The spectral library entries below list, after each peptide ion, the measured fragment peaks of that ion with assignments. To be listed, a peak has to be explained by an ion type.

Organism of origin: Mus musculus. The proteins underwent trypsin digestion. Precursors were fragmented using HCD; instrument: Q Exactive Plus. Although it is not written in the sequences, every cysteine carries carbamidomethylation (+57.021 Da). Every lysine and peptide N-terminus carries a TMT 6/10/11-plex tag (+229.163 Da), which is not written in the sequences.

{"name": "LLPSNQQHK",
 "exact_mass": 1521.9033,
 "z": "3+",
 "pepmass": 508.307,
 "MZ": [456.336,230.169,376.274,343.252,513.332,110.071,257.169,101.071,640.419,754.462,315.258,312.684,502.630,624.363,622.409,428.341,299.133,376.713,641.388,882.517,1010.578,726.467,534.290,281.123,185.091,243.107],
 "RelativeIntensity": [100.0,71.2,67.1,53.2,50.2,45.0,27.3,16.8,14.5,14.3,13.0,10.7,9.4,9.1,7.7,7.6,6.3,5.3,5.2,4.9,4.3,4.0,4.0,3.9,3.8,3.8],
 "ann": ["b2","whole tag","y1","b1","y2","immonium H","y2++","immonium Q","b4","b5","a1","y3-NH3++","p-NH3+++","y3-NH3","b4-H2O","a2","int PSN","y4-NH3++","y3","b6","b7","a5","y7++","int PSN-H2O","int PS","int NQ"]}
Certainty: 99%

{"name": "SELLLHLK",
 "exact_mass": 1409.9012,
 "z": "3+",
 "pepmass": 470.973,
 "MZ": [110.071,489.358,559.327,672.411,376.274,446.243,313.712,785.495,230.169,626.417,223.155,251.150,531.332,644.416,317.201,739.499,418.247,461.781,757.501,364.233,428.232],
 "RelativeIntensity": [100.0,69.0,55.7,53.9,51.0,38.2,27.6,24.5,20.9,17.6,12.4,12.3,9.0,5.9,4.4,4.2,3.5,3.1,2.6,1.6,1.3],
 "ann": ["immonium H","y2","b3","b4","y1","b2","y3++","b5","whole tag","y3","int LH-CO","int LH","a3","a4","b1","y4","a2","b6++","a5","int LLH","b2-H2O"]}
Certainty: 99%

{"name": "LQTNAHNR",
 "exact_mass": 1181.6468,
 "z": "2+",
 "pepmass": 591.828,
 "MZ": [230.169,110.071,175.118,686.399,757.438,343.253,315.258,471.313,583.318,840.404,504.773,409.193,447.752,497.255,112.087,729.440,572.357],
 "RelativeIntensity": [100.0,51.1,48.1,30.0,23.1,21.1,19.9,16.7,15.2,11.6,11.5,10.5,10.1,9.2,8.9,8.6,5.1],
 "ann": ["whole tag","immonium H","y1","b4","b5","b1","a1","b2","p-NH3++","y7","b7++","y3-NH3","b6++","y4","immonium R-NH3","a5","b3"]}
Certainty: 99%

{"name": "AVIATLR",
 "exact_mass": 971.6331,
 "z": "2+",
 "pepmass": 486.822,
 "MZ": [175.118,230.169,584.394,400.274,513.357,301.206,685.441,158.092,667.431,271.175,273.211,187.143,573.368,372.279,672.437,288.202,112.087,215.138,477.817,372.222,460.286,657.447,780.516],
 "RelativeIntensity": [100.0,61.5,45.1,39.7,34.9,30.3,25.6,24.2,16.5,14.7,14.2,9.2,9.0,8.6,8.4,7.0,6.7,6.5,6.3,6.2,6.1,4.6,4.4],
 "ann": ["y1","whole tag","b4","b2","b3","b1","b5","y1-NH3","b5-H2O","y2-NH3","a1","int TL-CO","y5","a2","y6","y2","immonium R-NH3","int TL","p-H2O++","y3-NH3","y4","a5","b6-H2O"]}
Certainty: 99%

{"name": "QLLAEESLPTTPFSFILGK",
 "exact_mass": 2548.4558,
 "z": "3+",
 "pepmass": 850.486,
 "MZ": [433.296,546.379,230.169,584.395,1000.547,655.431,982.537,376.274,181.096,1095.620,1137.682,659.462,784.474,913.515,1113.631,471.311,217.133,120.081,358.228,245.128,314.149,806.531,332.159,893.557,102.055,479.227,201.086,199.107,171.112],
 "RelativeIntensity": [100.0,67.9,60.4,45.6,43.9,39.9,39.4,38.4,32.0,30.3,29.5,28.7,27.8,27.5,24.6,23.8,22.3,21.7,20.6,20.6,17.9,14.6,13.2,12.7,10.3,10.0,9.9,9.6,8.6],
 "ann": ["y2","y3","whole tag","b3","b7","b4","b7-H2O","y1","int PT-H2O","b8-H2O","y8","y4","b5","b6","b8","b2","int PF-CO","immonium F","b1","int PF","int PFS-H2O","y5","int PFS","y6","immonium E","int PFSF","int AE","int PT","int LG"]}
Certainty: 99%